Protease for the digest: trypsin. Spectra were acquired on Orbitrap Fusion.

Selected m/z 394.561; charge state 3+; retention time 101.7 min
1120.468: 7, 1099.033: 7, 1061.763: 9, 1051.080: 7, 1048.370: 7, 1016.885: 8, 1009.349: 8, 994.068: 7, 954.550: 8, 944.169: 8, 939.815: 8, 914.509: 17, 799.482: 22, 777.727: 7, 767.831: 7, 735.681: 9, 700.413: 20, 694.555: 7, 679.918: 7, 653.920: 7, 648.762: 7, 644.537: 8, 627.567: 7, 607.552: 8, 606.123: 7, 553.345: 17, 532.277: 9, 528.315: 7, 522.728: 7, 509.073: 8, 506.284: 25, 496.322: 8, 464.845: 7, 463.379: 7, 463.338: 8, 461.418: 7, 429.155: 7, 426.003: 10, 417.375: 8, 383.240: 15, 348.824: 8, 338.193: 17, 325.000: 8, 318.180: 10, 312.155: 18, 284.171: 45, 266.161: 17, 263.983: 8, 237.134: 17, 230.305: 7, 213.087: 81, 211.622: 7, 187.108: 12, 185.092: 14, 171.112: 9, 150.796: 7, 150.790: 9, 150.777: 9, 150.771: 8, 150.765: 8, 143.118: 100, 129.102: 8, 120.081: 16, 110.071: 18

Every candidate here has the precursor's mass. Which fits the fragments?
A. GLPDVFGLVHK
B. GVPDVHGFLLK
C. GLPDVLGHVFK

Pick A, GLPDVFGLVHK.

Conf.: 99%
Assigned peaks:
| m/z | ion |
|---|---|
| 110.071 | imm H |
| 120.081 | imm F |
| 129.102 | y1-H2O |
| 143.118 | a2 |
| 171.112 | b2 |
| 266.161 | y2-H2O |
| 284.171 | y2 |
| 312.155 | PDV internal |
| 318.180 | FGL internal |
| 383.240 | y3 |
| 496.322 | y4 |
| 506.284 | y9++ |
| 553.345 | y5 |
| 700.413 | y6 |
| 799.482 | y7 |
| 914.509 | y8 |